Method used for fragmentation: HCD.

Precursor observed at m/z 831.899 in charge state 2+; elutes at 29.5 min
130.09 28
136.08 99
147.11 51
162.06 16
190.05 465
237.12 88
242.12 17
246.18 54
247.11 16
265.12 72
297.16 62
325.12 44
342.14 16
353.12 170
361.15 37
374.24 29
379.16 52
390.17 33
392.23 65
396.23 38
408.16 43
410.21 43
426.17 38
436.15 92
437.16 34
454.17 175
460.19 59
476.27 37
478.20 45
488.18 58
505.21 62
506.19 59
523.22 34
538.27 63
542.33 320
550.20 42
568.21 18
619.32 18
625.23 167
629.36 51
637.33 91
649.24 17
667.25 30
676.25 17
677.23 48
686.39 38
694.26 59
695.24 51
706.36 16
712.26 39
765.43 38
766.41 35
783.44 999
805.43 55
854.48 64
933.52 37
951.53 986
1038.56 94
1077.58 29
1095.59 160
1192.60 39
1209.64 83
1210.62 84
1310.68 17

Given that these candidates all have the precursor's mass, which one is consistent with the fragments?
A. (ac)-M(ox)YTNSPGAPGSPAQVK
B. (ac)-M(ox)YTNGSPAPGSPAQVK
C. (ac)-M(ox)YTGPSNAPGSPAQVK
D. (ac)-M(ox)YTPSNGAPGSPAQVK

B, peptide (ac)-M(ox)YTNGSPAPGSPAQVK. Matched b and y ions per candidate: 16 for A, 21 for B, 14 for C and 14 for D.

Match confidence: firm
Interpreted peaks: 130.09 is y1-NH3 | 136.08 is imm. Y | 147.11 is y1 | 162.06 is a1 | 190.05 is b1 | 237.12 is internal-YT-CO | 242.12 is internal-GSP | 246.18 is y2 | 247.11 is internal-YT-H2O | 265.12 is internal-YT | 297.16 is internal-PAQ | 325.12 is a2 | 353.12 is b2 | 361.15 is internal-YTN-H2O | 374.24 is y3 | 379.16 is internal-YTN | 390.17 is b3-CH4SO | 392.23 is y8^2+ | 396.23 is internal-PAQV | 410.21 is internal-PAPGS | 426.17 is a3 | 436.15 is b3-H2O | 454.17 is b3 | 476.27 is y10^2+ | 538.27 is internal-PGSPAQ | 542.33 is y5 | 550.20 is b4-H2O | 568.21 is b4 | 625.23 is b5 | 629.36 is y6 | 686.39 is y7 | 694.26 is b6-H2O | 695.24 is b6-NH3 | 712.26 is b6 | 765.43 is y8-H2O | 766.41 is y8-NH3 | 783.44 is y8 | 854.48 is y9 | 933.52 is y10-H2O | 951.53 is y10 | 1038.56 is y11 | 1077.58 is y12-H2O | 1095.59 is y12 | 1192.60 is y13-NH3 | 1209.64 is y13 | 1310.68 is y14